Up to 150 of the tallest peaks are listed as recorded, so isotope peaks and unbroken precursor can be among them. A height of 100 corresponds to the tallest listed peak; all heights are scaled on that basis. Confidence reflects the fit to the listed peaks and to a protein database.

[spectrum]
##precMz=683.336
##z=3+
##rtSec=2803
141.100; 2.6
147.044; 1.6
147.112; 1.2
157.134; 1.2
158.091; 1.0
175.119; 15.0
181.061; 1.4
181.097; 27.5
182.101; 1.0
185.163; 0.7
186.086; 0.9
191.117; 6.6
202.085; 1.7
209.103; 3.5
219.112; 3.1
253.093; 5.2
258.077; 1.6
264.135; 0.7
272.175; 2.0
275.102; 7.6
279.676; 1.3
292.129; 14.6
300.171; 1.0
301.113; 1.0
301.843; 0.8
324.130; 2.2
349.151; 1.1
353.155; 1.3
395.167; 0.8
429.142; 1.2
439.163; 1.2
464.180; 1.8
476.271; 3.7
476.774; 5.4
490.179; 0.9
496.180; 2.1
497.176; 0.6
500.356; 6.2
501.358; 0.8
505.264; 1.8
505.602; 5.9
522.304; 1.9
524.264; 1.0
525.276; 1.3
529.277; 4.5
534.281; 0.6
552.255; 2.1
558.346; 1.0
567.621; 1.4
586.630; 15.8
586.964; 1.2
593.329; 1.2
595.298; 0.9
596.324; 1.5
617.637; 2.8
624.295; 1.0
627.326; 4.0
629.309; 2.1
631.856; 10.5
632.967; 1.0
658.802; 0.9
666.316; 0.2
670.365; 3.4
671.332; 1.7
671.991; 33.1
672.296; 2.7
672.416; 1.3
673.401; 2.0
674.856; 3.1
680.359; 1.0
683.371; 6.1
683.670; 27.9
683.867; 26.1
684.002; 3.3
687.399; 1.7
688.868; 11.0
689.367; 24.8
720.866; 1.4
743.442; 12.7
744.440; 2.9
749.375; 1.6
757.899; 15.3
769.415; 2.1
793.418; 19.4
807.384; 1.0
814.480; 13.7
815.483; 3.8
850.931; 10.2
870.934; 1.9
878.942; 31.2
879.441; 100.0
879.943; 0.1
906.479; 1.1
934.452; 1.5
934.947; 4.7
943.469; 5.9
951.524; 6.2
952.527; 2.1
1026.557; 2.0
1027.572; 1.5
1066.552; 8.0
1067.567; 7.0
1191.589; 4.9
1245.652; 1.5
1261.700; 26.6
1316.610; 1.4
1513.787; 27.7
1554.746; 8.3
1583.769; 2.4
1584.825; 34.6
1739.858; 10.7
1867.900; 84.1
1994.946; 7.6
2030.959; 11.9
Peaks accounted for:
175.119  y1 +R
558.346  y4 +QVR
279.676  y4^2
522.304  y9^2
1261.700  y11 +AF
688.868  y12^2 +D
1513.787  y13 +H
1584.825  y14 +A
878.942  y16^2 +GD
292.129  b2 +YQ
349.151  b3 +G
464.180  b4 +D
158.091  y1-NH3
670.365  y5-NH3
680.359  y12-NH3^2
1739.858  y16-NH3
1867.900  y17-NH3
934.452  y17-NH3^2
275.102  b2-NH3
264.135  a2
301.113  int QGD
324.130  int DAH
395.167  int AHDA
Likeliest peptide: YQGDAHDAFSAVVEQVRR
Match probability: 99%
Not ruled out: none
Modified residues: none
Chemical formula: C88H134N28O29
Monoisotopic mass: 2046.9872 Da
Cleavages seen: 9 of 17
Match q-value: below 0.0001
Precursor neutral mass: 2046.986 Da
Likely interfering peptide: IWDHAAGDLIVR, 2+, precursor 683.37. Ions: b2 300.171, y4 500.356, b4 552.255, y7 743.442, y8 814.480

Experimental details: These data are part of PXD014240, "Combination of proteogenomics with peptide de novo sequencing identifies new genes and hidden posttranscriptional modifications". This sample is of Sordaria macrospora origin. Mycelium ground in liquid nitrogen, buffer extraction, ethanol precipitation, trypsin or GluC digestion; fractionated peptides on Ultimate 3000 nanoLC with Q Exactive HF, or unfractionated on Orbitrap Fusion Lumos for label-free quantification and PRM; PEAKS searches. Experimental condition: strain: R19027 (wild type); genotype: wild type; genome: PRJNA391581; material: mycelium; time: 7 days; medium: BMM liquid medium; method: trypsin digestion, pH 8. Digest: trypsin.